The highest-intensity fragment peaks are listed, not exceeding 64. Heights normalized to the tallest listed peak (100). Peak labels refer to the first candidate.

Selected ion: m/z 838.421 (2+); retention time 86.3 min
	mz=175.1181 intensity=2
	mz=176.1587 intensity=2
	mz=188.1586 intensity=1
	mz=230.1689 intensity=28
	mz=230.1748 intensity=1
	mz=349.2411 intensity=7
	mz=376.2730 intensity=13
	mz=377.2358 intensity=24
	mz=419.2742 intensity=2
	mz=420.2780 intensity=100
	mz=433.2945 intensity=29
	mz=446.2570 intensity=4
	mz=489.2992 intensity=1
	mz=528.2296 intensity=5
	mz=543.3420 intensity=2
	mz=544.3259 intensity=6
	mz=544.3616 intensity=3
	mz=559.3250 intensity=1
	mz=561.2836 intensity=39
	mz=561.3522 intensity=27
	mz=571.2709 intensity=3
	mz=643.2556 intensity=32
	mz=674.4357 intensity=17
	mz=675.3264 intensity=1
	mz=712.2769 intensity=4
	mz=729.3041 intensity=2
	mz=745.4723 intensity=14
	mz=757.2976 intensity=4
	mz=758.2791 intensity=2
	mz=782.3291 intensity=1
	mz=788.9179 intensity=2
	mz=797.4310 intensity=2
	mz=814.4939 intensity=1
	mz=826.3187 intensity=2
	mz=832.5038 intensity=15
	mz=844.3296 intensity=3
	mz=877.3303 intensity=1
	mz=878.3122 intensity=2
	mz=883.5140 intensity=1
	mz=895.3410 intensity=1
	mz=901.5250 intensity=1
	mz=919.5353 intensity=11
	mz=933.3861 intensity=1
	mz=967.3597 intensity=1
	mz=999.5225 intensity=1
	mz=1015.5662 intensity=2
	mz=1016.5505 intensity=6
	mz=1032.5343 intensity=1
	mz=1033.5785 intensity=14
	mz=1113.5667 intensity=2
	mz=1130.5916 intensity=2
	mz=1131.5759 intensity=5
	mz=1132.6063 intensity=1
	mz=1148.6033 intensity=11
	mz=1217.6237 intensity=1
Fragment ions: 376.2730 (y(1) +K(+229.16)) | 433.2945 (y(2) +G) | 561.3522 (y(3) +Q) | 674.4357 (y(4) +I) | 745.4723 (y(5) +A) | 832.5038 (y(6) +S) | 919.5353 (y(7) +S) | 1033.5785 (y(8) +N) | 1148.6033 (y(9) +D) | 377.2358 (b(1) +(+229.16)-F) | 528.2296 (b(2) +C(+47.98)) | 643.2556 (b(3) +D) | 757.2976 (b(4) +N) | 844.3296 (b(5) +S) | 543.3420 (y(3)-H2O) | 544.3259 (y(3)-NH3) | 814.4939 (y(6)-H2O) | 901.5250 (y(7)-H2O) | 1015.5662 (y(8)-H2O) | 1016.5505 (y(8)-NH3) | 1130.5916 (y(9)-H2O) | 1131.5759 (y(9)-NH3) | 826.3187 (b(5)-H2O) | 349.2411 (a(1)) | 729.3041 (a(4)) | 230.1689 (cleaved tag)
Candidate: (+229.16)-FC(+47.98)DNSSAIQGK(+229.16)
Probability: 0.90
Modifications: a TMT 6/10/11-plex tag on the N-terminus, trioxidation on C2 and a TMT 6/10/11-plex tag on K11; Calculated monoisotopic mass: 1674.8289 Da; Explained intensity: 60%; Observed mass: 1674.827 Da; Residues the ladder does not order: none

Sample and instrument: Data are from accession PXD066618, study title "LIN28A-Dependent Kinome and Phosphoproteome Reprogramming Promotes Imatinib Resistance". In terms of species, the sample is from Homo sapiens. The study compares the proteome and phosphoproteome of the K562 chronic myeloid leukemia cell line with an imatinib-resistant derivative (ImR), cultured with or without imatinib, to find mediators of tyrosine kinase inhibitor resistance. Further TMT plexes compare ImR cells with LIN28A shRNA knockdown against scrambled control, and K562 cells overexpressing LIN28A against empty vector. Each run is a high-pH fraction of one multiplexed TMT-11plex pool, so conditions are mixed within each run. Recorded for this sample: material: cells; medium: IMDM with GlutaMAX and 10% fetal bovine serum; extract: pSer/pThr phosphopeptides (Ti4+-IMAC). Digest: trypsin. The spectra come from Q Exactive Plus, and fragmentation was by HCD.